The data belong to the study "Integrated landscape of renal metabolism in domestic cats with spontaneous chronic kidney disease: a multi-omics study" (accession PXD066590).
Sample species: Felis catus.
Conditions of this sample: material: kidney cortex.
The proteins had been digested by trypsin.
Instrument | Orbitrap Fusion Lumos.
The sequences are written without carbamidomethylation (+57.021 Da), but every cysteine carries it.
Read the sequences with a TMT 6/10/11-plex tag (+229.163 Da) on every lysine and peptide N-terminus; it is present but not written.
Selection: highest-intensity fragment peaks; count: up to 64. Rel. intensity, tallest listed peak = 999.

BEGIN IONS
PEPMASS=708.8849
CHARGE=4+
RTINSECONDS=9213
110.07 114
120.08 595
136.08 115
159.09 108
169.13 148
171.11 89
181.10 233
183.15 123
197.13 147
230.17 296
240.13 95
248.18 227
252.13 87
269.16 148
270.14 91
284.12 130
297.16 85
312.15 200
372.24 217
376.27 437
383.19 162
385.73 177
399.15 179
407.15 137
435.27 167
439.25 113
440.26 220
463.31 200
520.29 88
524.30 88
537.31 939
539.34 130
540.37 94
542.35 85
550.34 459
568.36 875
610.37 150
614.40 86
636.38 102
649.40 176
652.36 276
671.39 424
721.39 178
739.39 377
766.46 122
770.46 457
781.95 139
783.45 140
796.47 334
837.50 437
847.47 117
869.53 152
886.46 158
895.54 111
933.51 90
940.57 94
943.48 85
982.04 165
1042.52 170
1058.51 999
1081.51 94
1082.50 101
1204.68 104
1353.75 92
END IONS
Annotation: 120.08 (imm F); 159.09 (imm W); 230.17 (cleaved tag); 284.12 (internal PGE); 376.27 (y1); 399.15 (internal PGED); 463.31 (y2); 542.35 (b3); 550.34 (y3); 649.40 (y4); 671.39 (b4); 770.46 (b5); 796.47 (y5); 869.53 (b6); 895.54 (y6); 940.57 (b7); 1353.75 (b12)
Peptide: AIQEVVADGAGLPGEDWVFVSSK
Confidence in the match: near certain
PTMs: only the fixed ones | Formula: C123[13C]8H204N28[15N]2O39 | Calculated mass: 2831.5111 Da | Precursor mass error: -0.2 ppm | Backbone bonds with an ion: 12 of 22 | Source protein: GDP-L-fucose synthase (GFUS, A0ABI7VUK0) | Precursor neutral mass: 2831.510 Da | Residues the ladder does not order: A1-Q3, D8-L12, P13-W17